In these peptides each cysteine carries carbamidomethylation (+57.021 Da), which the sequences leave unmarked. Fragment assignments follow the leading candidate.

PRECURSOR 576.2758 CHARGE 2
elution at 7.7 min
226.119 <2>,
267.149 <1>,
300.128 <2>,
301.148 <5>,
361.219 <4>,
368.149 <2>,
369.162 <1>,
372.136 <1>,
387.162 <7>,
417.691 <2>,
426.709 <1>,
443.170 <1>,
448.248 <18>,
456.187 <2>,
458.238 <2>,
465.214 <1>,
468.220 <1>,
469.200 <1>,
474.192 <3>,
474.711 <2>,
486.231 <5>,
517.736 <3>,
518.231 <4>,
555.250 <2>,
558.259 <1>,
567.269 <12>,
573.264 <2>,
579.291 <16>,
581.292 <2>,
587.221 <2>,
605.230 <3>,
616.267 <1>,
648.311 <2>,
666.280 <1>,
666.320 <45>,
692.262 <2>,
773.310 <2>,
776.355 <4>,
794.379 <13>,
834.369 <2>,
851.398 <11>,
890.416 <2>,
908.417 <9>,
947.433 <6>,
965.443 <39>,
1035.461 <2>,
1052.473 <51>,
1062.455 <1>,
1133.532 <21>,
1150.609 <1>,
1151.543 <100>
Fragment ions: y3 +SVR = 361.219; y4 +S = 448.248; y5 +M = 579.291; y6 +S = 666.320; y7 +Q = 794.379; y8 +G = 851.398; y9 +G = 908.417; y10 +G = 965.443; y11 +S = 1052.473; b4 = 301.148; b6 +GQ = 486.231; b7 +S = 573.264; y6-H2O = 648.311; y8-NH3 = 834.369; y8-NH3^2+ = 417.691; y9-H2O = 890.416; y10-H2O = 947.433; y10-NH3^2+ = 474.711; y11-NH3 = 1035.461; y11-H2O^2+ = 517.736; y11-NH3^2+ = 518.231; b3-H2O = 226.119; b6-H2O = 468.220; b6-NH3 = 469.200; b7-H2O = 555.250; b9-H2O = 773.310; p-H2O^2+ = 567.269; p = 1151.543; internal GGGQ = 300.128
First choice: VSGGGQSMSSVR
Reliability: 0.99
Calculated mass: 1150.5401 Da
Error: -2.6 ppm
Intensity explained: 86%
Backbone bonds with an ion: 9 of 11
Protein match: PDZ/DHR/GLGF domain protein (Amuc_1844, B2UN50)
Residues: 247-258
Residues whose order the peaks leave open: S10-R12

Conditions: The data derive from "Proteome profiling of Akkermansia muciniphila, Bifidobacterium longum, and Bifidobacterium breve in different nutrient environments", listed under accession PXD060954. In terms of species, the sample is from Akkermansia muciniphila ATCC BAA-835. Conditions of this sample: strain: ATCC BAA-835; treatment: monoculture; medium: BHI base medium; material: cell pellet; time: 24 h. Enzyme: trypsin. Data were collected on timsTOF Pro.